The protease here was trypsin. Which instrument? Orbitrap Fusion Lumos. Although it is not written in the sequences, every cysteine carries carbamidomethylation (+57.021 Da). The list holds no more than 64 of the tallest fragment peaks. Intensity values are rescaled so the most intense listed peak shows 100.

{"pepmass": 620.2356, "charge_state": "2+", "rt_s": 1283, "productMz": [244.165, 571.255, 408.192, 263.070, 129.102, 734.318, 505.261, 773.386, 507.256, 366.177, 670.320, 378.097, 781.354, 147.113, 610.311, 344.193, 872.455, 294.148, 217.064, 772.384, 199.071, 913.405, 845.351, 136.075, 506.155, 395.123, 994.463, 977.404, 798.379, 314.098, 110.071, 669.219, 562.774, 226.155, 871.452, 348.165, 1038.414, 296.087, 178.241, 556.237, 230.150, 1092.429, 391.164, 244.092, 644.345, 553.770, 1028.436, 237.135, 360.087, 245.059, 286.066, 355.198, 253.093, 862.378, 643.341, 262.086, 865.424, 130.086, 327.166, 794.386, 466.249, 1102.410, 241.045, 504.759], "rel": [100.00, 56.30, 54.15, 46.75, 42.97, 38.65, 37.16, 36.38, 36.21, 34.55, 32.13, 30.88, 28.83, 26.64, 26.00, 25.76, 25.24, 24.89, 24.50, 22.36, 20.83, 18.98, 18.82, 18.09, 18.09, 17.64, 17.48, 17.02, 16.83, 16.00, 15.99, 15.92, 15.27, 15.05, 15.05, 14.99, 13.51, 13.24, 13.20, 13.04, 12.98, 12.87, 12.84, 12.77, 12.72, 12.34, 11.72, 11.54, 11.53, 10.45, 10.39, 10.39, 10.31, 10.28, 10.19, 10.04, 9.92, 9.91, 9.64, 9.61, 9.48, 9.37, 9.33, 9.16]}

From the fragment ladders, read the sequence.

Precursor at m/z 620.2356 and 2+, hence neutral mass 1238.457 Da.

y ladder as read from the C-terminus, with water plus a proton (19.018) as the base:
y1 147.113: +128.095 = K
y2 294.148: +147.035 = M(+15.99)
y3 408.192: +114.044 = N
y4 571.255: +163.063 = Y
y5 734.318: +163.063 = Y
y6 862.378: +128.060 = Q
y7 977.404: +115.026 = D
y8 1092.429: +115.025 = D
From the last y ion to the intact peptide (MH+): 147.03 = M(+15.99)

For the b series, read from the N-terminus and start from a proton (1.007):
b2 263.070: +262.063 = a gap (could be D + M(+15.99), or M + M, in either order)
b3 378.097: +115.027 = D
b4 506.155: +128.058 = Q
b5 669.219: +163.064 = Y

It matches M[Oxidation]DDQYYNM[Oxidation]K, which is 1238.458 Da by calculation.

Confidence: 0.99
Ions assigned:
571.26 y4
408.19 y3
263.07 b2
129.10 y1-H2O
734.32 y5
507.26 y4-CH4SO
670.32 y5-CH4SO
378.10 b3
147.11 y1
344.19 y3-CH4SO
294.15 y2
199.07 b2-CH4SO
913.41 y7-CH4SO
845.35 y6-NH3
136.08 imm. Y
506.16 b4
977.40 y7
798.38 y6-CH4SO
314.10 b3-CH4SO
669.22 b5
230.15 y2-CH4SO
1092.43 y8
391.16 y3-NH3
1028.44 y8-CH4SO
360.09 b3-H2O
245.06 b2-H2O
862.38 y6
130.09 y1-NH3